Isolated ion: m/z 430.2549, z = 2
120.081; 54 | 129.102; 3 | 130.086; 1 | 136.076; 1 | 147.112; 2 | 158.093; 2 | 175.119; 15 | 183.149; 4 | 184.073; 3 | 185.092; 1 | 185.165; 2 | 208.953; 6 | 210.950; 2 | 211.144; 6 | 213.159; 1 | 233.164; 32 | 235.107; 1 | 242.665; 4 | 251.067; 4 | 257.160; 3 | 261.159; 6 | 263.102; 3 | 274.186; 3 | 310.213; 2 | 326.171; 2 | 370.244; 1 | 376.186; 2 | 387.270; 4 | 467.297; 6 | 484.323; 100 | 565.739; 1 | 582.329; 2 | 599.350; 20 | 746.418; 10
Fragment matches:
* 175.119 = y1
* 274.186 = y2
* 387.270 = y3
* 484.323 = y4
* 242.665 = y4 2+
* 599.350 = y5
* 746.418 = y6
* 261.159 = b2
* 376.186 = b3
* 158.093 = y1-NH3
* 257.160 = y2-NH3
* 370.244 = y3-NH3
* 467.297 = y4-NH3
* 582.329 = y5-NH3
* 233.164 = a2
* 183.149 = int. PL-CO
* 185.165 = int. LV-CO
* 211.144 = int. PL
* 213.159 = int. LV
* 235.107 = int. FD-CO
* 263.102 = int. FD
* 310.213 = int. PLV
* 326.171 = int. DPL
* 120.081 = F immonium
Candidates:
#1 LFDPLVR (confidence 99%)
Calculated mass: 858.4963 Da | Precursor mass error: -1.3 ppm | Matched intensity: 92% | Bonds covered: 6 of 6 | Protein match: Cytochrome b-c1 complex subunit 7 (D9Q98_003500, A0A9D4TT02) | Position in protein: 11-17 | Protein's organism: Chlorella vulgaris | Neutral mass: 858.495 Da

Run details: The sample was taken from Chlorella vulgaris. Conditions of this sample: material: whole cells; treatment: spark discharge; extract: pellet; time: directly processed. Proteins were proteolysed with trypsin. Spectra were recorded on Q Exactive using HCD fragmentation.